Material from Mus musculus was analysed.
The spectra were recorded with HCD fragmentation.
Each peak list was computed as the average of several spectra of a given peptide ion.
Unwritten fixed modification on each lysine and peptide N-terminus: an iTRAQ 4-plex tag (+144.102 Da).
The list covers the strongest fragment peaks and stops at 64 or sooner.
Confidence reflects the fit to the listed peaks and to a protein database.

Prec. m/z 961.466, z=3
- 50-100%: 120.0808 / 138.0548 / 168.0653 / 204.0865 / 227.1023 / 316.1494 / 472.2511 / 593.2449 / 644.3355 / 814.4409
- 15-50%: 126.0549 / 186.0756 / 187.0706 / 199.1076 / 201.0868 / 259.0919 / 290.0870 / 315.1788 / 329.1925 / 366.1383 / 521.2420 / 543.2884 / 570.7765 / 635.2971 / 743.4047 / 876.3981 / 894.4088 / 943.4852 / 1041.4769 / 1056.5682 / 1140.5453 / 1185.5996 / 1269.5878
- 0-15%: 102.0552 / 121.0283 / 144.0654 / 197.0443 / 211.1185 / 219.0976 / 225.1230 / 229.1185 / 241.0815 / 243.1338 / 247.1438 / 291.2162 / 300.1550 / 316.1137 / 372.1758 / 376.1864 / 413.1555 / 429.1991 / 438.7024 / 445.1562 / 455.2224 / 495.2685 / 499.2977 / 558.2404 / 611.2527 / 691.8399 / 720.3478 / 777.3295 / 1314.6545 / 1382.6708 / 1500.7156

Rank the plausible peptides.
  TS[+79.9663]PTPSVFVELGEEELEAVTARPEA [90%]
  T[+79.9663]SPTPSVFVELGEEELEAVTARPEA [5%]
Positional isomers that this scan does not fully resolve.

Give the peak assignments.
219.10 → y2
316.15 → y3
472.25 → y4
543.29 → y5
644.34 → y6
743.40 → y7
814.44 → y8
943.49 → y9
1056.57 → y10
1185.60 → y11
1314.65 → y12
1500.72 → y14
413.16 → b2
611.25 → b4
894.41 → b7
1041.48 → b8
1140.55 → b9
1269.59 → b10
1382.67 → b11
201.09 → y2-H2O
455.22 → y4-NH3
315.18 → b2-H3PO4
593.24 → b4-H2O
777.33 → b6-H2O
876.40 → b7-H2O
187.07 → int. GE
199.11 → int. PT
225.12 → int. EL-H2O
227.10 → int. PE
229.12 → int. VE
241.08 → int. EE-H2O
243.13 → int. EL
247.14 → int. VF
259.09 → int. EE
300.16 → int. ELG
316.11 → int. GEE
329.19 → int. TAR
372.18 → int. EEL
376.19 → int. FVE
429.20 → int. ELGE
445.16 → int. GEEE
102.06 → immonium E
120.08 → immonium F